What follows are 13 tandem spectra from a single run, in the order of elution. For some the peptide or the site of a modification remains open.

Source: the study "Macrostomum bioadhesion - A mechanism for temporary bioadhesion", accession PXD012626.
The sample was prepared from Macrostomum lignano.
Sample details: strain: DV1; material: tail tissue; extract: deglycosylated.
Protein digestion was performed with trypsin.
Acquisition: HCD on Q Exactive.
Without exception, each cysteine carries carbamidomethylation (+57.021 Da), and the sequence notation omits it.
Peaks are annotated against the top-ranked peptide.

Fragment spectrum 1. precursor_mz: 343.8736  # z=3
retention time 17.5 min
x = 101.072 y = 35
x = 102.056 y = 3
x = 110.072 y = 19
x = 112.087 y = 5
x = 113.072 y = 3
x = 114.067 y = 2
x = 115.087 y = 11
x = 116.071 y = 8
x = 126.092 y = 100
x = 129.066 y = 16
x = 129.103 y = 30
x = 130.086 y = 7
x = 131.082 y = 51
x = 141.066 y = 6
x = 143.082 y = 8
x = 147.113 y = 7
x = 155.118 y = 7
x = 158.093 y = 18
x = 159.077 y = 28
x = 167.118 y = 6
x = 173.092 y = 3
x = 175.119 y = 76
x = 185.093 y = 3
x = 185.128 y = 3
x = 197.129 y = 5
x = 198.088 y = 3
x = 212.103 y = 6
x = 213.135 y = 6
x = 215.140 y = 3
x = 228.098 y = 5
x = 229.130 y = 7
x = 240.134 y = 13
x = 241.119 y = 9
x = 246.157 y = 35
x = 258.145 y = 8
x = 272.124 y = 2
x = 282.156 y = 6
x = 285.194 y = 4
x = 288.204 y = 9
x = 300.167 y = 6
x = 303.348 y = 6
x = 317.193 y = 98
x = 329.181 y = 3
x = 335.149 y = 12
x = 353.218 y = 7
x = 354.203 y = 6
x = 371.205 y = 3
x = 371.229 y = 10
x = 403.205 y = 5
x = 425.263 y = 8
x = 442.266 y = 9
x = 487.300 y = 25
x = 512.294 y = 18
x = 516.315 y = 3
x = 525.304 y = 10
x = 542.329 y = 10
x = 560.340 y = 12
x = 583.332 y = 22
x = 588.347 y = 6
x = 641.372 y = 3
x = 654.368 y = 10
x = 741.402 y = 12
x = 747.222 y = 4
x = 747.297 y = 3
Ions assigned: 101.072 [a1]; 112.087 [imm. R-NH3]; 158.093 [y1-NH3]; 175.119 [y1]; 198.088 [b2-H2O]; 229.130 [y2-NH3]; 246.157 [y2]; 329.181 [b3]; 442.266 [b4]; 487.300 [y4]; 525.304 [b5-H2O]; 588.347 [y5]
Rank 1: QSLLTIQAR (prob. 0.75); or something unlisted (prob. 0.25)
Neutral mass: 1028.599 Da

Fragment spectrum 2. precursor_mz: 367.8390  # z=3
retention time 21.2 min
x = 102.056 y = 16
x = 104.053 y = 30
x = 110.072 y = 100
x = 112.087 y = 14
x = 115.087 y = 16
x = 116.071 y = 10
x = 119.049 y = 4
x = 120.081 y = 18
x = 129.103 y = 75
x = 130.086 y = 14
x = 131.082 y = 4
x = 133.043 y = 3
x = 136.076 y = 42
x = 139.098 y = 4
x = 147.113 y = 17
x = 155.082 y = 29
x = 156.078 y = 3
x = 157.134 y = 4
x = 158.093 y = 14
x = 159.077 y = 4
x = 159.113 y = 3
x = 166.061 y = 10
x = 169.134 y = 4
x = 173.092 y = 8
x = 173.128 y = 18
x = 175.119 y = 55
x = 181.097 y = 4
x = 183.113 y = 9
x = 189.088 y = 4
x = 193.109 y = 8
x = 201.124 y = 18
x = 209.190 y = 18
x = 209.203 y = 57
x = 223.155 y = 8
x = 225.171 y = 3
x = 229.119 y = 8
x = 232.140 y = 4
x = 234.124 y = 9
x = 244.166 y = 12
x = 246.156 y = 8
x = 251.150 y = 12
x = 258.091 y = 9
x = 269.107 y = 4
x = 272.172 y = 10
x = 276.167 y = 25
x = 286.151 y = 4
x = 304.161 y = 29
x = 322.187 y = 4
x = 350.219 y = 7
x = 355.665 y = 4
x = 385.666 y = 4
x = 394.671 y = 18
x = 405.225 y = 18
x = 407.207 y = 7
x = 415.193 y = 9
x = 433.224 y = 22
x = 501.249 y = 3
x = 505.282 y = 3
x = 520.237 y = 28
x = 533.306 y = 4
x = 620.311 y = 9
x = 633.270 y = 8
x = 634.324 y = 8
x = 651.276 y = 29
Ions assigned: 102.056 [a1]; 104.053 [imm. M]; 110.072 [imm. H]; 112.087 [imm. R-NH3]; 158.093 [y1-NH3]; 173.092 [a2]; 175.119 [y1]; 286.151 [y2-H2O]; 304.161 [y2]; 322.187 [int(ALH)]; 385.666 [y6-H2O(2+)]; 394.671 [y6(2+)]; 415.193 [y3-H2O]; 433.224 [b4-H2O]; 520.237 [y4]; 633.270 [y5-H2O]; 651.276 [y5]
Rank 1: EALHMSEER (prob. 0.85); or something unlisted (prob. 0.15)
Modifications: none | Theoretical neutral mass: 1100.4921 Da | Bond coverage: 5 of 8 | Neutral mass: 1100.495 Da | Order taken from the database: E1-L3, S6-E7

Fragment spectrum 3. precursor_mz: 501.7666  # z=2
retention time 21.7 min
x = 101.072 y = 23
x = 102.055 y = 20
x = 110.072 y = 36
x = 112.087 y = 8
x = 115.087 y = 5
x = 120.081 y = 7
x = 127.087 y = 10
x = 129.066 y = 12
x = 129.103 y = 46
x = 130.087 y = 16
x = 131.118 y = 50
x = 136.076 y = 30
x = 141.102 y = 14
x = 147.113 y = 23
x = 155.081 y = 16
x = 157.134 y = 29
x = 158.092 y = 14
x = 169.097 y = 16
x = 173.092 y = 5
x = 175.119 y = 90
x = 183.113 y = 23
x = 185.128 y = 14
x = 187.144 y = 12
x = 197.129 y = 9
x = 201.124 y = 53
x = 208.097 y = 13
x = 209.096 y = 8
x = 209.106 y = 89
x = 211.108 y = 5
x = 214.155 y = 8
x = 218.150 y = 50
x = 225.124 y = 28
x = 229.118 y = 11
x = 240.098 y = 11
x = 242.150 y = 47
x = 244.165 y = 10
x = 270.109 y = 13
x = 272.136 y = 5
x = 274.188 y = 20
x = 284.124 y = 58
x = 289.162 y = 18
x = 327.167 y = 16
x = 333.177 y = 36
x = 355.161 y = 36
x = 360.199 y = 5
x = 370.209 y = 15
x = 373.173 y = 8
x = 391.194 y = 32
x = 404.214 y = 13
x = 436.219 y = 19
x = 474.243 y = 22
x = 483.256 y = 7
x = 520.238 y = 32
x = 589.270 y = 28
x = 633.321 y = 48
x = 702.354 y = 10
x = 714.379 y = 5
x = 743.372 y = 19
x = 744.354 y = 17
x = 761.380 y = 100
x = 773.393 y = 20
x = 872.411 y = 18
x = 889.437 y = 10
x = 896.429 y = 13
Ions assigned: 101.072 [imm. Q]; 102.055 [imm. E]; 112.087 [imm. R-NH3]; 158.092 [y1-NH3]; 175.119 [y1]; 214.155 [a2]; 225.124 [b2-NH3]; 242.150 [b2]; 370.209 [b3]; 391.194 [y3]; 436.219 [y7-H2O(2+)]; 520.238 [y4]; 633.321 [y5]; 743.372 [y6-H2O]; 744.354 [y6-NH3]; 761.380 [y6]; 872.411 [y7-NH3]; 889.437 [y7]
Rank 1: IQQLESER (prob. 0.98)
Modifications: none | Theoretical neutral mass: 1001.5142 Da | Bond coverage: 6 of 7 | Neutral mass: 1001.519 Da | Order taken from the database: S6-E7

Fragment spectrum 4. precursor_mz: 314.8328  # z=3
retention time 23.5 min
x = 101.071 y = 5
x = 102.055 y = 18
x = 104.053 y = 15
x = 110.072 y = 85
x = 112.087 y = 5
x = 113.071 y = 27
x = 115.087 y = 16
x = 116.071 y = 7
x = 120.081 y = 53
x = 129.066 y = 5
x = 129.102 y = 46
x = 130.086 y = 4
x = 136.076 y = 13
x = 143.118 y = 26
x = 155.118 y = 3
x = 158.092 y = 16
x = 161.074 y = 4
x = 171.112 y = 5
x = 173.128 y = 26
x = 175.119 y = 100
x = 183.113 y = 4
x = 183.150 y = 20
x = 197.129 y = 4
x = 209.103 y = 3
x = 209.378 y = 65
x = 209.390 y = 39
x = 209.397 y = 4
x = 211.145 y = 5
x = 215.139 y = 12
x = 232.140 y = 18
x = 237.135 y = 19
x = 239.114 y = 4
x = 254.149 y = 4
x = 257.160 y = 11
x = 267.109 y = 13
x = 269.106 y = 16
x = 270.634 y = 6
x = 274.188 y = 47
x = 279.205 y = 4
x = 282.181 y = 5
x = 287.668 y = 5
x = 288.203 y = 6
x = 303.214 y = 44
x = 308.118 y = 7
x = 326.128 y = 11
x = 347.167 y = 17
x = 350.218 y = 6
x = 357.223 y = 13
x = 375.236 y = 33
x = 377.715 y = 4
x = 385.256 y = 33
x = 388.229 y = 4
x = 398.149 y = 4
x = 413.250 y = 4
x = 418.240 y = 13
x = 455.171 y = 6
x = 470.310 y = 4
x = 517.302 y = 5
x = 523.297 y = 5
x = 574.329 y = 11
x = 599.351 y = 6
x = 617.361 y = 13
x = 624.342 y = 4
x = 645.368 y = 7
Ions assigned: 102.055 [imm. E]; 104.053 [imm. M]; 110.072 [imm. H]; 112.087 [imm. R-NH3]; 158.092 [y1-NH3]; 161.074 [a2]; 175.119 [y1]; 257.160 [y2-NH3]; 274.188 [y2]; 308.118 [b3-H2O]; 326.128 [b3]; 357.223 [y3-H2O]; 375.236 [y3]; 377.715 [y6(2+)]; 398.149 [int(MHE)]; 455.171 [b4]; 470.310 [y4-H2O]; 599.351 [y5-H2O]; 617.361 [y5]
Rank 1: GMHELTVR (prob. 0.98)
Modifications: none | Theoretical neutral mass: 941.4753 Da | Bond coverage: 6 of 7 | Neutral mass: 941.477 Da | Order taken from the database: G1-M2

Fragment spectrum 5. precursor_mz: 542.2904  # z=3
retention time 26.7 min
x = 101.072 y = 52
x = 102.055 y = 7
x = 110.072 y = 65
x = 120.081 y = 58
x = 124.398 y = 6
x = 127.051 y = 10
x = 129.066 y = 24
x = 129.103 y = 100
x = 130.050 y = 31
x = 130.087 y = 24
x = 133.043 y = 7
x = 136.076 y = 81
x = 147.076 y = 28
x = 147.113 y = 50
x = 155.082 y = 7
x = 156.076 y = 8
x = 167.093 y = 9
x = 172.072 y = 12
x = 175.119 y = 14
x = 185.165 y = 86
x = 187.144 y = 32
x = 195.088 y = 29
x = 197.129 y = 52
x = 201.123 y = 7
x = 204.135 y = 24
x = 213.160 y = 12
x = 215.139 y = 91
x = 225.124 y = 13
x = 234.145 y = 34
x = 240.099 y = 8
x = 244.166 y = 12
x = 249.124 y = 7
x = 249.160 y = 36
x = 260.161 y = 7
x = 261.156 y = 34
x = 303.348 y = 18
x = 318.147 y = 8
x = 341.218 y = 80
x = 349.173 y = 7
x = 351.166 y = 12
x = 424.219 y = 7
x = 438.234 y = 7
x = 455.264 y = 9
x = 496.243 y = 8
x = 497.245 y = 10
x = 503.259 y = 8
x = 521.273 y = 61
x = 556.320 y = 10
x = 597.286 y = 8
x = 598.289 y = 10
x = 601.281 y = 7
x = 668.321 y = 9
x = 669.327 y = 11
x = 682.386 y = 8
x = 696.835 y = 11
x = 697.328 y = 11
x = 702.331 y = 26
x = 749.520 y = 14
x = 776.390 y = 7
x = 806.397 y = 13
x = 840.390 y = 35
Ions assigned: 101.072 [imm. Q]; 102.055 [imm. E]; 129.103 [y1-H2O]; 130.087 [y1-NH3]; 147.113 [y1]; 187.144 [a2]; 197.129 [b2-H2O]; 215.139 [b2]; 244.166 [y2]; 341.218 [y3]; 438.234 [y4-NH3]; 455.264 [y4]; 682.386 [y6]; 702.331 [b6]
Rank 1: TLKEDDIQQVNPPK (prob. 0.98)
Modifications: none | Theoretical neutral mass: 1623.8468 Da | Bond coverage: 7 of 13 | Neutral mass: 1623.849 Da | Order taken from the database: T1-L2, K3-D6, I7-Q8, Q9-V10

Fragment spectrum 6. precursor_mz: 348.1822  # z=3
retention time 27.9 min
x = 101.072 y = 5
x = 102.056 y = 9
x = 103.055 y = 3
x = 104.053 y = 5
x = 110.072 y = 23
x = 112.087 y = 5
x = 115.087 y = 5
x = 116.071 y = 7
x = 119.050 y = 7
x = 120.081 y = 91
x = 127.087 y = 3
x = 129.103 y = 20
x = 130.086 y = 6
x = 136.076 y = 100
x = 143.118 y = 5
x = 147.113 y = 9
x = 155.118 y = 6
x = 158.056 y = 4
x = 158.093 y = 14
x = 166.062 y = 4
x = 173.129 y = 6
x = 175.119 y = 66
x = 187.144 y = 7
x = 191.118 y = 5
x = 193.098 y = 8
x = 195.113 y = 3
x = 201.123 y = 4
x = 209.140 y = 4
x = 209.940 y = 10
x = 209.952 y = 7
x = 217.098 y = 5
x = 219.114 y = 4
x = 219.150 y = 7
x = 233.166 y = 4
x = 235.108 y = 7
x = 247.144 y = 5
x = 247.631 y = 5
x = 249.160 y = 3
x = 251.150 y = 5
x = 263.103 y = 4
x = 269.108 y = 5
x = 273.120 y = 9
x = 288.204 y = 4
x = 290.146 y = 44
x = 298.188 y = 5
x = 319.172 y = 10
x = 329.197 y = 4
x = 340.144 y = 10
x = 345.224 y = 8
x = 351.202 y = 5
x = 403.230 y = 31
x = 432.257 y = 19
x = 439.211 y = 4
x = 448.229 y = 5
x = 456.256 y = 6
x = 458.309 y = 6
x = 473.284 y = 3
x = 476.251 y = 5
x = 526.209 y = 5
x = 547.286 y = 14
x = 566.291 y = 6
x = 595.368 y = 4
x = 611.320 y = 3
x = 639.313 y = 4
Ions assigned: 101.072 [imm. Q]; 104.053 [imm. M]; 110.072 [imm. H]; 112.087 [imm. R-NH3]; 158.093 [y1-NH3]; 175.119 [y1]; 288.204 [y2]; 340.144 [b3]; 345.224 [y3]; 439.211 [b4]; 456.256 [y4-NH3]; 473.284 [y4]
Rank 1: AMHVMQGLR (prob. 0.85); or something unlisted (prob. 0.15)
Modifications: none | Theoretical neutral mass: 1041.5212 Da | Bond coverage: 6 of 8 | Neutral mass: 1041.525 Da | Order taken from the database: A1-H3

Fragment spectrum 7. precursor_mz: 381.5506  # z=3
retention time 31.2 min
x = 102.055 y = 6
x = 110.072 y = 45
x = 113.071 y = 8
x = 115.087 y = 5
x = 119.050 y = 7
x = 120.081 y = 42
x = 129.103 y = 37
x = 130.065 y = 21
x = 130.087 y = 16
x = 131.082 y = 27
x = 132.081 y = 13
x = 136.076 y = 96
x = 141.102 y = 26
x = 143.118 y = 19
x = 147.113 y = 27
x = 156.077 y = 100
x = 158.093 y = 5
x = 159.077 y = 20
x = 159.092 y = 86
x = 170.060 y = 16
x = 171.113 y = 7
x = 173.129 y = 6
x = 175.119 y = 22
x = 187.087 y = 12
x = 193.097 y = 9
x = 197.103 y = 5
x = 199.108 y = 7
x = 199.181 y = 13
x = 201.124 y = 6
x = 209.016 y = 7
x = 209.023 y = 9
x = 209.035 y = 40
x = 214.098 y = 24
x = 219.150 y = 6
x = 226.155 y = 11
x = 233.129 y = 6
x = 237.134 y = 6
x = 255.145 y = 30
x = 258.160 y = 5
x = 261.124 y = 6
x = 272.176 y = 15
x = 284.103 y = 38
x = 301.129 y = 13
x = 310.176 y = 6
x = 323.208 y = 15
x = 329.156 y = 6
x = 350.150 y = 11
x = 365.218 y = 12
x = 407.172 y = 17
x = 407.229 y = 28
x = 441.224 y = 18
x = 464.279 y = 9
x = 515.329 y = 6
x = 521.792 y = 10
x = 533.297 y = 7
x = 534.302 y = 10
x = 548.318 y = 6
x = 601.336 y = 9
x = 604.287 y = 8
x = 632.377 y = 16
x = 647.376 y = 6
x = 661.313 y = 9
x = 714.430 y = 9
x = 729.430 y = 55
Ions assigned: 129.103 [y1-H2O]; 130.087 [y1-NH3]; 136.076 [imm. Y]; 147.113 [y1]; 159.092 [imm. W]; 272.176 [a2]; 310.176 [y2]; 323.208 [int(PPK)]; 365.218 [y6(2+)]; 407.229 [y3]; 632.377 [y5]; 729.430 [y6]
Rank 1: LWNPPKPYK (prob. 0.85); or something unlisted (prob. 0.15)
Modifications: none | Theoretical neutral mass: 1141.6284 Da | Bond coverage: 5 of 8 | Neutral mass: 1141.630 Da | Order taken from the database: L1-N3, P5-K6

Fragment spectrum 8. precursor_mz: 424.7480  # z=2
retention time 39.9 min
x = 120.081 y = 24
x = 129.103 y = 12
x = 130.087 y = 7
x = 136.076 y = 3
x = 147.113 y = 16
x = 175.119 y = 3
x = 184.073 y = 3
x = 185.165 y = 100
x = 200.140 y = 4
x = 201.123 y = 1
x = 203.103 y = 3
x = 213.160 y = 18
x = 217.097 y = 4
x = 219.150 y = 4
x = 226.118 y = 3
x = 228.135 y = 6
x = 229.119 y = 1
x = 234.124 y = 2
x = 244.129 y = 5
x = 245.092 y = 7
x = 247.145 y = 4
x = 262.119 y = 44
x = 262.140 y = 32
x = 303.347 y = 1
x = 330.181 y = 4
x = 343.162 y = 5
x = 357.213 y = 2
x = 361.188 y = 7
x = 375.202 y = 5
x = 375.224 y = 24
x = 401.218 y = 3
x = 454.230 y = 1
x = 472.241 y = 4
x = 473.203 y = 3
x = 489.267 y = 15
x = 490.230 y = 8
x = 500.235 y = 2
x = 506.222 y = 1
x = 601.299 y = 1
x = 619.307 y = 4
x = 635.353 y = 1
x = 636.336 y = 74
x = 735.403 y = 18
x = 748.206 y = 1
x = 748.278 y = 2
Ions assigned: 120.081 [imm. F]; 129.103 [y1-H2O]; 130.087 [y1-NH3]; 147.113 [y1]; 185.165 [a2]; 200.140 [int(NL-CO)]; 201.123 [int(LD-CO)]; 213.160 [b2]; 219.150 [int(VF-CO)]; 228.135 [int(NL)]; 229.119 [int(LD)]; 234.124 [int(FN-CO)]; 244.129 [y2-H2O]; 247.145 [int(VF)]; 262.119 [int(FN)]; 262.140 [y2]; 343.162 [int(NLD)]; 357.213 [y3-H2O]; 361.188 [int(VFN)]; 375.202 [int(FNL)]; 375.224 [y3]; 472.241 [y4-NH3]; 489.267 [y4]; 490.230 [int(FNLD)]; 619.307 [y5-NH3]; 636.336 [y5]; 735.403 [y6]
Rank 1: LVFNLDK (prob. 0.98)
Modifications: none | Theoretical neutral mass: 847.4804 Da | Bond coverage: 6 of 6 | Neutral mass: 847.481 Da | Order taken from the database: none

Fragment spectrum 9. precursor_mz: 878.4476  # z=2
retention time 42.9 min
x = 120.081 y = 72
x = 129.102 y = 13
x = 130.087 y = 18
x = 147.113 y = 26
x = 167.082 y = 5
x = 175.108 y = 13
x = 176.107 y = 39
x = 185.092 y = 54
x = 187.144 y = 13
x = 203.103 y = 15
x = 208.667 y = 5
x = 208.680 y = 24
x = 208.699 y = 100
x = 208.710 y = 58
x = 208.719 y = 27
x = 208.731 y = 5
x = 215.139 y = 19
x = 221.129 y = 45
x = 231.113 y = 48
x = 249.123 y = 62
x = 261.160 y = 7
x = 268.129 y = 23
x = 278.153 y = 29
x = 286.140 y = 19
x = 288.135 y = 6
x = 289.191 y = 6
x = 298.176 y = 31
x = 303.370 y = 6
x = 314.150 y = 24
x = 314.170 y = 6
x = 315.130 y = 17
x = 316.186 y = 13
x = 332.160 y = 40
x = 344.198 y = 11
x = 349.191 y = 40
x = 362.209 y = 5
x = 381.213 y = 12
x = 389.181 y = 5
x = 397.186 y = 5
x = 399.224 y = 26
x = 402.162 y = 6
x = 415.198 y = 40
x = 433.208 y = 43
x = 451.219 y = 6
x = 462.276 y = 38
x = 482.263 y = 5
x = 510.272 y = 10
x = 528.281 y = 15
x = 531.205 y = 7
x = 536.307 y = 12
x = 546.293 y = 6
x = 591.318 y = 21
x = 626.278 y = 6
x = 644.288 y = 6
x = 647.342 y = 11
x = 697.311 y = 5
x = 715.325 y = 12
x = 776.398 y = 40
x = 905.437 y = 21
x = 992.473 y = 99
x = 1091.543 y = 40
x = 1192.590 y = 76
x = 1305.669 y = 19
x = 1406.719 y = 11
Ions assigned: no ion series assigned
Rank 1: no confident match
Neutral mass: 1754.881 Da

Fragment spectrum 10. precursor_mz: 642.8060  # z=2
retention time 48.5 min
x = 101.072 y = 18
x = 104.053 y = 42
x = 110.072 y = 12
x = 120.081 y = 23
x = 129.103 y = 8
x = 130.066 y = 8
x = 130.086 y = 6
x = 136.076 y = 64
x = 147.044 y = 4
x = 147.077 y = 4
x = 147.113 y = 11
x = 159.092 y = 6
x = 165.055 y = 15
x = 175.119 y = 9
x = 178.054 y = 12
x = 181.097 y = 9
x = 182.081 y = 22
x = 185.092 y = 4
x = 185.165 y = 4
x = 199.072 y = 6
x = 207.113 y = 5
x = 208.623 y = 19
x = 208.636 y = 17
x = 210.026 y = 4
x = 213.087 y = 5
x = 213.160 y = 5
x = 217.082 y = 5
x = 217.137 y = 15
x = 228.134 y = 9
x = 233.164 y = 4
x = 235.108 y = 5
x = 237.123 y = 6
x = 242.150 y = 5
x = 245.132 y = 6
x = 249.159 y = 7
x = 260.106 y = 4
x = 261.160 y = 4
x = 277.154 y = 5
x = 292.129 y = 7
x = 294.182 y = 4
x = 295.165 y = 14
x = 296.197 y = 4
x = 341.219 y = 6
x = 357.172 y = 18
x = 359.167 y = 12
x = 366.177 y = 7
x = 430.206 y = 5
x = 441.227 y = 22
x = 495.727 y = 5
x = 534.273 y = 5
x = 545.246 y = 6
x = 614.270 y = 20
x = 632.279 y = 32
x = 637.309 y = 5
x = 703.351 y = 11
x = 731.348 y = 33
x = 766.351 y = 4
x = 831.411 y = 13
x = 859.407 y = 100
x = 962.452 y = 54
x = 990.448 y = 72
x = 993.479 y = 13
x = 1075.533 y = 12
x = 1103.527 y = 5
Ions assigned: 101.072 [imm. Q]; 120.081 [imm. F]; 136.076 [imm. Y]; 159.092 [imm. W]; 175.119 [y1]; 292.129 [b2]; 637.309 [y4]; 766.351 [y5]; 993.479 [y7]; 1103.527 [y8-H2O]
Rank 1: YQNLEEFWR (prob. 0.50); or something unlisted (prob. 0.50)
Neutral mass: 1283.597 Da

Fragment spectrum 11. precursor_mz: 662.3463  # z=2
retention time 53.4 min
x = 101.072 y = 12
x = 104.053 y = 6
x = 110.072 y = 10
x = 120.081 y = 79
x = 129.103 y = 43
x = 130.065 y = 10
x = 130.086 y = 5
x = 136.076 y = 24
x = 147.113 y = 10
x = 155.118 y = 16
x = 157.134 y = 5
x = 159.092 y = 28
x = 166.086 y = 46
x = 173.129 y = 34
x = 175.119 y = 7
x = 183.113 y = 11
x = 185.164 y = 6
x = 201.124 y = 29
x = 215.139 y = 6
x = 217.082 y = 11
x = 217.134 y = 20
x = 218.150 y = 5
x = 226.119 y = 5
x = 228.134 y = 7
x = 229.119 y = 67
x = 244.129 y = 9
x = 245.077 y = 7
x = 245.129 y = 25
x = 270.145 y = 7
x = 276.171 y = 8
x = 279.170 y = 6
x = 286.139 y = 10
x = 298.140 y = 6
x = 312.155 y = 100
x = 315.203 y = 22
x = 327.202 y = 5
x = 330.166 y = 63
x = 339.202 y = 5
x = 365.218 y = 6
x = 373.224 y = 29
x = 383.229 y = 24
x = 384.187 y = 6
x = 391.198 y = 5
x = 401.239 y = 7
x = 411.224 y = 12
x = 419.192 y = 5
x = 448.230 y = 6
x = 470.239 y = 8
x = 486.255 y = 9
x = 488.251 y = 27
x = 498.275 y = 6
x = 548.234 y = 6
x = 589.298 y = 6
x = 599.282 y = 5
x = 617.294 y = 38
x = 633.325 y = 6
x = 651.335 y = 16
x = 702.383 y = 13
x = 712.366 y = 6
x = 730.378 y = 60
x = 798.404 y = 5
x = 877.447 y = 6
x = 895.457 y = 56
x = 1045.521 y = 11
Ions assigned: 120.081 [imm. F]; 166.086 [y1]; 201.124 [a2]; 217.082 [int(DT)]; 217.134 [int(PF-CO)]; 229.119 [b2]; 244.129 [int(KD)]; 245.077 [int(DE)]; 245.129 [int(PF)]; 276.171 [int(FK)]; 279.170 [y2]; 312.155 [b3-H2O]; 330.166 [b3]; 373.224 [int(PFK)]; 391.198 [int(FKD)]; 411.224 [b4-H2O]; 448.230 [y7(2+)]; 486.255 [int(KDEL)]; 488.251 [int(PFKD)]; 617.294 [int(PFKDE)]; 633.325 [y5-H2O]; 651.335 [y5]; 730.378 [int(PFKDEL)]; 798.404 [y6]; 877.447 [y7-H2O]; 895.457 [y7]; 1045.521 [b9]
Rank 1: LDTVPFKDELF (prob. 0.95)
Modifications: none | Theoretical neutral mass: 1322.6758 Da | Bond coverage: 7 of 10 | Neutral mass: 1322.678 Da | Order taken from the database: L1-D2, K7-E9

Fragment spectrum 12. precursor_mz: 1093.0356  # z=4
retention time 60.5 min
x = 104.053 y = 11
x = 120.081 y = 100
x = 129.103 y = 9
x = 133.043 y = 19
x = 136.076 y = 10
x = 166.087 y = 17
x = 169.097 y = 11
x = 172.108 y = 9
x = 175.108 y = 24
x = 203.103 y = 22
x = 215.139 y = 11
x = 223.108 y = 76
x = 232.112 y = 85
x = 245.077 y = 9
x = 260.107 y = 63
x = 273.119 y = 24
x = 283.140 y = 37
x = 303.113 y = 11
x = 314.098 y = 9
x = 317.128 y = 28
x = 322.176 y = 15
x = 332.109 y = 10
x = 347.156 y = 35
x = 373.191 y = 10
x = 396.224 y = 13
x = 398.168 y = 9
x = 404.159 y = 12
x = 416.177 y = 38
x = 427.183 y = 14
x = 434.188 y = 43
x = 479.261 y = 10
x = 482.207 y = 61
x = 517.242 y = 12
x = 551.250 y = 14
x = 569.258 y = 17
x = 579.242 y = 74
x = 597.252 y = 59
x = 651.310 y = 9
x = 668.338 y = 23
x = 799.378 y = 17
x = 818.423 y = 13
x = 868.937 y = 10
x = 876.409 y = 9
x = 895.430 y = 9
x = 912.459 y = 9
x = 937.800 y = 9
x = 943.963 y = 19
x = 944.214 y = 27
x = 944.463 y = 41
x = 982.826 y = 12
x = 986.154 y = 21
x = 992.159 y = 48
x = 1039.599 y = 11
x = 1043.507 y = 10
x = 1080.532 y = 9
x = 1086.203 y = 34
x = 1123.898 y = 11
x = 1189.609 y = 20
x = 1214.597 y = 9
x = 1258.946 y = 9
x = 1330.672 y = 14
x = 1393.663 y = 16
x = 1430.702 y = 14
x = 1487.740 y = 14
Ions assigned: no ion series assigned
Rank 1: no confident match
Neutral mass: 4368.113 Da

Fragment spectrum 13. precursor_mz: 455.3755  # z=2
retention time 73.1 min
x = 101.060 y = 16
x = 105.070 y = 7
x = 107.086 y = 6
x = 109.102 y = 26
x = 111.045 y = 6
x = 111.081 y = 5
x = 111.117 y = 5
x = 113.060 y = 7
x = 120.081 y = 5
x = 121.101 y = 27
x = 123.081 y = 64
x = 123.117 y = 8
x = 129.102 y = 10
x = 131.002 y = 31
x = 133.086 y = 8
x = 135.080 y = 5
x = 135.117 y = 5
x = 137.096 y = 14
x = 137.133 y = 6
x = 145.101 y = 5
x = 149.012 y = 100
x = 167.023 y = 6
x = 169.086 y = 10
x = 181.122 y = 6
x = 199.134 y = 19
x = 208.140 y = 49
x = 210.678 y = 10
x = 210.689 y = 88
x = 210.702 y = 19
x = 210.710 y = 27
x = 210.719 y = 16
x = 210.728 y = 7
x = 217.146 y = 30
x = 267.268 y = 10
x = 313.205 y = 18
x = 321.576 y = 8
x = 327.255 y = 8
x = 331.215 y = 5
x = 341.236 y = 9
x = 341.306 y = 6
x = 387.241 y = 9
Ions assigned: no ion series assigned
Rank 1: unknown
Neutral mass: 908.736 Da